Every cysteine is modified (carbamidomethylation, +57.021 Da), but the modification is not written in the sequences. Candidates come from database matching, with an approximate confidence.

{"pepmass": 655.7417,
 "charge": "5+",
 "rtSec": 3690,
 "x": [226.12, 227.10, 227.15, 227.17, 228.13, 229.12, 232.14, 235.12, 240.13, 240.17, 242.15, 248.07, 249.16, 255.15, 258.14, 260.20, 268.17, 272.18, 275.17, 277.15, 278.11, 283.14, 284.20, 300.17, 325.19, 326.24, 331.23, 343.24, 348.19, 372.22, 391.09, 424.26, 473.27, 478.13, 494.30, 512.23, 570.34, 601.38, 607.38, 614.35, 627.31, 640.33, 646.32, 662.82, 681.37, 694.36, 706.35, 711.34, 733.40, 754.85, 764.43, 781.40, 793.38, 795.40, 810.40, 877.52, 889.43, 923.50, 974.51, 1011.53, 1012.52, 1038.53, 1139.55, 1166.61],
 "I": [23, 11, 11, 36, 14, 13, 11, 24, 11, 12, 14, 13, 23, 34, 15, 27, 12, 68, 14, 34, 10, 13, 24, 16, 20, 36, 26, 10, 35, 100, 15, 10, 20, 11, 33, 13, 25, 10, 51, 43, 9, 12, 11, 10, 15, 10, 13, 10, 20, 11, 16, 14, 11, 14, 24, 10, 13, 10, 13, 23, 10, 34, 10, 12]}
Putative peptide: VLLLGLSCDDLESHKEWIKDIEAHTPGAK
Certainty: 0.90
Theoretical neutral mass: 3273.6704 Da
Precursor error: +0.5 ppm
Explained intensity: 32%
Backbone bonds with an ion: 11 of 28
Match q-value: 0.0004
Neutral mass: 3273.672 Da
Residues whose order the peaks leave open: V1-L3, L4-L6, S7-E16, W17-I18, A23-H24, G27-K29
Fragment matches:
| m/z | ion |
|---|---|
| 275.17 | y3 |
| 372.22 | y4 |
| 473.27 | y5 |
| 681.37 | y7 |
| 810.40 | y8 |
| 923.50 | y9 |
| 1038.53 | y10 |
| 1166.61 | y11 |
| 733.40 | y13 2+ |
| 889.43 | y23 3+ |
| 326.24 | b3 |
| 258.14 | y3-NH3 |
| 228.13 | y5-H2O 2+ |
| 793.38 | y8-NH3 |
| 226.12 | int PGA |
| 284.20 | int LLG |
| 391.09 | int CDD |
| 478.13 | int SCDD |

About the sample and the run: Protease used: trypsin. Frag. method: HCD.